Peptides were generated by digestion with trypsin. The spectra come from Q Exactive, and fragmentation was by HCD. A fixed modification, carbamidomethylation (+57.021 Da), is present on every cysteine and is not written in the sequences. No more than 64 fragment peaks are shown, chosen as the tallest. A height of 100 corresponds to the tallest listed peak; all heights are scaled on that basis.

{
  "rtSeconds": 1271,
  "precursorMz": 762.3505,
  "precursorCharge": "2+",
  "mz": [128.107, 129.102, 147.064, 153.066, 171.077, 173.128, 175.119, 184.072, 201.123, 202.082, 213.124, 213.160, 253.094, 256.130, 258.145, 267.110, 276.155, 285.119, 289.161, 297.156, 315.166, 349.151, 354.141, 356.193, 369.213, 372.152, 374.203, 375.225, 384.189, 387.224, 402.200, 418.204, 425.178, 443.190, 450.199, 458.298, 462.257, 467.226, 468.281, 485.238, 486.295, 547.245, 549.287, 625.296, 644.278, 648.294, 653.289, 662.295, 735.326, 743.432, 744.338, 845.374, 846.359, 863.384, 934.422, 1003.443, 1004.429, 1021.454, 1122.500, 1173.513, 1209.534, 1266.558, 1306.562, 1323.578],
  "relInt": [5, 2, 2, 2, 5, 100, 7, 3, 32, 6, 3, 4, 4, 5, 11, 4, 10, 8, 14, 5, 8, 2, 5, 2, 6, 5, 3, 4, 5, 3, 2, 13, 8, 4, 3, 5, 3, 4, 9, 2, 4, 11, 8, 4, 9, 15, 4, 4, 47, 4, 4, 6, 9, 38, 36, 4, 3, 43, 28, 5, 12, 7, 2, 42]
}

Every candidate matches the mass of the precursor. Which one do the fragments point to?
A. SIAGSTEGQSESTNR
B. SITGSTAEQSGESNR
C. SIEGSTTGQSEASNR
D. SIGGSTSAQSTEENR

D, i.e. SIGGSTSAQSTEENR.

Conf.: 99%
Peak identities: 173.128 is a2, 175.119 is y1, 184.072 is internal-GGS-H2O, 201.123 is b2, 202.082 is internal-GGS, 258.145 is b3, 289.161 is y2, 297.156 is b4-H2O, 315.166 is b4, 374.203 is a5, 384.189 is b5-H2O, 402.200 is b5, 418.204 is y3, 485.238 is b6-H2O, 547.245 is y4, 648.294 is y5, 653.289 is y13-H2O++, 662.295 is y13++, 735.326 is y6, 845.374 is y7-H2O, 846.359 is y7-NH3, 863.384 is y7, 934.422 is y8, 1003.443 is y9-H2O, 1004.429 is y9-NH3, 1021.454 is y9, 1122.500 is y10, 1209.534 is y11, 1266.558 is y12, 1323.578 is y13